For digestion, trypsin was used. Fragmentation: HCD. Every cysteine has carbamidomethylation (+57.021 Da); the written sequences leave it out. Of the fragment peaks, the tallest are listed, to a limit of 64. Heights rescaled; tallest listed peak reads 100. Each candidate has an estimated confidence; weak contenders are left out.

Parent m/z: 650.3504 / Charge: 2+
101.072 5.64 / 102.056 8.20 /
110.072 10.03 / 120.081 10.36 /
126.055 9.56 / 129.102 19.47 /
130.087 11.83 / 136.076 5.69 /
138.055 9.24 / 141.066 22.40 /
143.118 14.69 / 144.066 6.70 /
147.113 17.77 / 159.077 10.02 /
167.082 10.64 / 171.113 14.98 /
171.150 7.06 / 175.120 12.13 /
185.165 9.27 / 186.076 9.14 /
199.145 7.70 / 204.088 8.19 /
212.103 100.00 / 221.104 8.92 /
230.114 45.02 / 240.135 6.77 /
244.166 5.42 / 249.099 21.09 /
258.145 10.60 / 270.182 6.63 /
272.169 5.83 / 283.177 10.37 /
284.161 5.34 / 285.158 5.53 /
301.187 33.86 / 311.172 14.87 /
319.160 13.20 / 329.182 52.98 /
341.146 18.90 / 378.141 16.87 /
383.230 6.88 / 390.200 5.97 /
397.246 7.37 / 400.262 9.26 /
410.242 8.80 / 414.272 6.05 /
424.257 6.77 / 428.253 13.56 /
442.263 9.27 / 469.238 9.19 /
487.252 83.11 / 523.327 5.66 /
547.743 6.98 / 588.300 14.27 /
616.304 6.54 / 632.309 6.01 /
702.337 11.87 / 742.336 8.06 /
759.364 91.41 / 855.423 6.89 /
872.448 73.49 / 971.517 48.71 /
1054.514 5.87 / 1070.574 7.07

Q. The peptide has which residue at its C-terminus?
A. Lysine, written K.

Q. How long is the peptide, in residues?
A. The peptide has 14 residues.

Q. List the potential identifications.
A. GTAVVLGNTPAGDK (prob. 99%)

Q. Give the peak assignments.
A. b3-H2O at 212.10; y8 at 759.36; y5 at 487.25; y9 at 872.45; b4 at 329.18; y10 at 971.52; b3 at 230.11; a4 at 301.19; b2-H2O at 141.07; y1-H2O at 129.10; internal PAGD at 341.15; y1 at 147.11; internal AV at 171.11; b4-H2O at 311.17; internal AV-CO at 143.12; y6 at 588.30; b5 at 428.25; y3 at 319.16; y7 at 702.34; y1-NH3 at 130.09; b2 at 159.08; y5-H2O at 469.24; b5-H2O at 410.24; y8-NH3 at 742.34; internal VV at 199.15; internal VV-CO at 171.15; y9-NH3 at 855.42; internal AVV at 270.18; y4 at 390.20; b6-H2O at 523.33; internal LGN at 285.16

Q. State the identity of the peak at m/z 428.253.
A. That's b5 at m/z 428.253, in other words the first 5 residues (GTAVV), charge 1+.

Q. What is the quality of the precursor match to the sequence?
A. The error is +2.5 ppm relative to the theoretical m/z of 650.3488.

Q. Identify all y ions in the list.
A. y1, y3, y4, y5, y6, y7, y8, y9 and y10.

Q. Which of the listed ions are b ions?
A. b2, b3, b4 and b5.